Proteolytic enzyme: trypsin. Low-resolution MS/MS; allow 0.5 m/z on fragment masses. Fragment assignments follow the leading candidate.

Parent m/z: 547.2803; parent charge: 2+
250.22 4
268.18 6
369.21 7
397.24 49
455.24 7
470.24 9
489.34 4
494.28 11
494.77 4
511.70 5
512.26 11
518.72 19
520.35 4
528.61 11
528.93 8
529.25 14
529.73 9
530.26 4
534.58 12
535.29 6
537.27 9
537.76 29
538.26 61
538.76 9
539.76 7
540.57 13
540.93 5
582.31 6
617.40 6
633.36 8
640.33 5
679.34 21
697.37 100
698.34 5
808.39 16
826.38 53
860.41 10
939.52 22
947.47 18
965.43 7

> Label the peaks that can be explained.
512.26: y4, 640.33: y5, 697.37: y6, 826.38: y7, 939.52: y8, 470.24: y8^2, 518.72: y9^2, 268.18: b3, 582.31: b6, 860.41: b8, 947.47: b9, 494.28: y4-18, 808.39: y7-18, 250.22: b3-18, 369.21: a4, 397.24: y3 or b4, 679.34: b7-18 or y6-18, 538.26: p-18^2, 698.34: y6+i

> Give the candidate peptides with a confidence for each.
GPLEGKDYSK
ID confidence: high, 99%

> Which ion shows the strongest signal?
That peak, m/z 697.37, is y6: the last 6 residues (GKDYSK), charge 1+.

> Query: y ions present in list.
y4, y5, y6, y7, y8 and y9.

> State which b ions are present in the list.
b3, b6, b8 and b9.

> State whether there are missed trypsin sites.
1; cleavage was missed after K6.